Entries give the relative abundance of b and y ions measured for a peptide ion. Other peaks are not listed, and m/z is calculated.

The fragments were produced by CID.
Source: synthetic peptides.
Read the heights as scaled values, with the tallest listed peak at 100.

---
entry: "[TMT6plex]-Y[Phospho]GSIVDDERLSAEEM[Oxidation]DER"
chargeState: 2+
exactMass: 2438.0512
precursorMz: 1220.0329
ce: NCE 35
mz_values: [473.200, 548.235, 617.253, 695.266, 730.337, 748.320, 808.382, 824.309, 829.406, 872.903, 895.346, 944.433, 955.426, 982.378, 983.937, 1010.942, 1059.460, 1095.462, 1132.977, 1188.502, 1251.563, 1344.603, 1380.606, 1457.688, 1495.633, 1610.660, 1615.757, 1709.728, 1744.799, 1873.842]
intensity_values: [1, 1, 1, 2, 1, 1, 1, 2, 3, 1, 3, 20, 1, 4, 2, 1, 31, 3, 5, 100, 2, 3, 17, 2, 11, 1, 1, 1, 2, 1]
assignment: ["b1", "y9++", "b3", "y5", "b4", "y12++", "b12++", "y6", "b5", "b13++", "y7", "b6", "y16++", "y8", "y17++", "b15++", "b7", "y9", "b17++", "b8", "y10", "b9", "y11", "b10", "y12", "y13", "b12", "y14", "b13", "b14"]

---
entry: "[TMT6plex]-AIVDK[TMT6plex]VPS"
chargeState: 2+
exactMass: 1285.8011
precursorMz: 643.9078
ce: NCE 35
mz_values: [203.103, 301.207, 302.171, 414.291, 493.326, 493.808, 513.360, 542.860, 591.387, 628.387, 659.429, 774.456, 873.524, 985.645, 986.608, 1084.713]
intensity_values: [1, 11, 2, 12, 37, 29, 8, 100, 7, 40, 26, 8, 11, 2, 7, 4]
assignment: ["y2", "b1", "y3", "b2", "b5++", "y7++", "b3", "b6++", "b7++", "b4", "y4", "y5", "y6", "b5", "y7", "b6"]

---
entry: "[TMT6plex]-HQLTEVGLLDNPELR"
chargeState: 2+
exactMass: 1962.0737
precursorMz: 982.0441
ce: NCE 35
mz_values: [288.203, 367.229, 495.288, 497.780, 514.298, 608.372, 610.864, 627.838, 628.341, 668.377, 709.419, 725.399, 734.904, 743.368, 838.462, 856.452, 894.988, 937.530, 969.536, 994.552, 1026.558, 1107.636, 1125.626, 1220.720, 1254.669, 1335.747, 1355.717, 1449.790, 1468.801, 1596.859, 1675.885, 1788.969]
intensity_values: [6, 10, 18, 5, 10, 15, 5, 1, 100, 1, 11, 4, 1, 10, 32, 11, 2, 35, 4, 11, 31, 13, 20, 11, 12, 95, 25, 14, 20, 18, 10, 8]
assignment: ["y2", "b1", "b2", "b7++", "y4", "b3", "b9++", "y11++", "y5", "b10++", "b4", "b11++", "y13++", "y6", "b5", "y7", "b14++", "b6", "y8", "b7", "y9", "b8", "y10", "b9", "y11", "b10", "y12", "b11", "y13", "y14", "b13", "b14"]

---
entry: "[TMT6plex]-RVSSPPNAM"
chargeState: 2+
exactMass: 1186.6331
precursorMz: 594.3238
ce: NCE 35
mz_values: [221.095, 330.206, 378.732, 386.271, 427.258, 432.191, 484.280, 485.340, 519.798, 529.244, 572.372, 616.276, 659.404, 756.457, 802.376, 967.552, 1038.589]
intensity_values: [2, 1, 5, 7, 17, 6, 50, 77, 59, 100, 10, 3, 21, 2, 1, 7, 2]
assignment: ["y2", "b4++", "b5++", "b1", "b6++", "y4", "b7++", "b2", "b8++", "y5", "b3", "y6", "b4", "b5", "y8", "b7", "b8"]

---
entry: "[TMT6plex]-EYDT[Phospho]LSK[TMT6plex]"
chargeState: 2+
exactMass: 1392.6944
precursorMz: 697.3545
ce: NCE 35
mz_values: [359.213, 376.276, 436.720, 463.308, 518.252, 522.276, 576.392, 637.303, 757.406, 818.317, 872.433, 931.401, 1018.433, 1035.496]
intensity_values: [17, 42, 1, 39, 3, 14, 100, 98, 22, 6, 5, 4, 15, 9]
assignment: ["b1", "y1", "y5++", "y2", "y6++", "b2", "y3", "b3", "y4", "b4", "y5", "b5", "b6", "y6"]

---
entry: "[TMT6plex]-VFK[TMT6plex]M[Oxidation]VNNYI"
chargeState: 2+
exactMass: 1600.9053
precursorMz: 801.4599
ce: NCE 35
mz_values: [329.239, 597.359, 622.320, 654.381, 735.913, 769.355, 1273.681]
intensity_values: [1, 1, 4, 6, 8, 100, 1]
assignment: ["b1", "b6++", "y5", "b7++", "b8++", "y6", "y8"]

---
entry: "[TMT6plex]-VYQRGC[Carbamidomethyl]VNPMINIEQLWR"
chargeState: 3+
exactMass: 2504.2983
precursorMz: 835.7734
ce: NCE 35
mz_values: [301.674, 329.239, 361.198, 388.734, 417.245, 422.737, 474.282, 479.759, 492.302, 497.261, 536.301, 546.795, 601.821, 602.341, 603.816, 620.361, 650.348, 652.343, 707.369, 717.863, 731.383, 756.903, 774.405, 776.462, 844.468, 865.429, 887.968, 943.480, 952.490, 958.510, 993.514, 1007.509, 1016.519, 1071.595, 1073.061, 1089.041, 1092.582, 1166.101, 1202.635, 1206.625, 1299.688, 1413.731, 1434.718, 1512.799, 1547.802, 1729.851]
intensity_values: [6, 14, 6, 8, 6, 3, 10, 3, 13, 13, 5, 17, 5, 49, 76, 17, 11, 63, 11, 89, 43, 10, 75, 16, 17, 6, 35, 16, 86, 100, 11, 13, 70, 49, 52, 76, 17, 32, 16, 30, 57, 11, 5, 13, 3, 5]
assignment: ["y4++", "b1", "y2", "b4++", "b5++", "y6++", "y3", "y7++", "b2", "b6++", "y8++", "b7++", "y9++", "y4", "b8++", "b3", "y10++", "b9++", "y11++", "b10++", "y5", "y12++", "b11++", "b4", "y6", "y14++", "b13++", "y15++", "b14++", "y7", "b6", "y16++", "b15++", "y8", "b16++", "y17++", "b7", "b17++", "y9", "b8", "y10", "y11", "b10", "y12", "b11", "y14"]

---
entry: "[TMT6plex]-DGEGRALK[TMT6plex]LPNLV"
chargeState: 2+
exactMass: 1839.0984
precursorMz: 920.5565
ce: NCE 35
mz_values: [345.213, 442.266, 513.350, 531.261, 555.350, 588.283, 643.385, 655.430, 699.927, 744.384, 748.453, 805.475, 815.421, 862.017, 928.505, 1025.692, 1096.729, 1285.763, 1309.852, 1398.847, 1495.900]
intensity_values: [4, 3, 1, 5, 2, 1, 21, 12, 26, 3, 100, 23, 2, 14, 3, 2, 4, 4, 5, 8, 5]
assignment: ["y3", "y4", "y7++", "b3", "y5", "b4", "b8++", "y10++", "b9++", "b5", "b10++", "b11++", "b6", "b12++", "b7", "y7", "y8", "b8", "y10", "b9", "b10"]

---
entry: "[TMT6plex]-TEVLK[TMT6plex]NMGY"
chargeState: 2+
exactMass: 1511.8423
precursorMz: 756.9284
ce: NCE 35
mz_values: [331.218, 460.260, 515.339, 527.302, 559.329, 572.361, 637.881, 666.391, 672.413, 841.444, 954.528, 1029.671, 1053.596, 1182.639]
intensity_values: [7, 24, 26, 1, 19, 48, 57, 100, 12, 15, 17, 3, 18, 10]
assignment: ["b1", "b2", "b5++", "y7++", "b3", "b6++", "b7++", "b8++", "b4", "y5", "y6", "b5", "y7", "y8"]

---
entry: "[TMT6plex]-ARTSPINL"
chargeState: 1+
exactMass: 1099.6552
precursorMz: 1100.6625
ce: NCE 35
mz_values: [456.282, 457.308, 543.314, 558.356, 645.388, 742.441, 800.462, 855.525, 969.568]
intensity_values: [2, 12, 1, 4, 11, 2, 6, 14, 100]
assignment: ["y4", "b2", "y5", "b3", "b4", "b5", "y7", "b6", "b7"]

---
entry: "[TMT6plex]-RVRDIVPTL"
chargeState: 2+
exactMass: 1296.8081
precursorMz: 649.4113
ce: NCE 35
mz_values: [233.150, 330.202, 378.738, 386.271, 429.271, 435.280, 485.340, 533.340, 542.355, 583.864, 641.441, 756.468, 813.483, 869.552, 912.551, 968.620]
intensity_values: [6, 100, 73, 12, 9, 31, 93, 13, 15, 47, 78, 41, 5, 7, 19, 15]
assignment: ["y2", "y3", "b4++", "b1", "y4", "b5++", "b2", "b7++", "y5", "b8++", "b3", "b4", "y7", "b5", "y8", "b6"]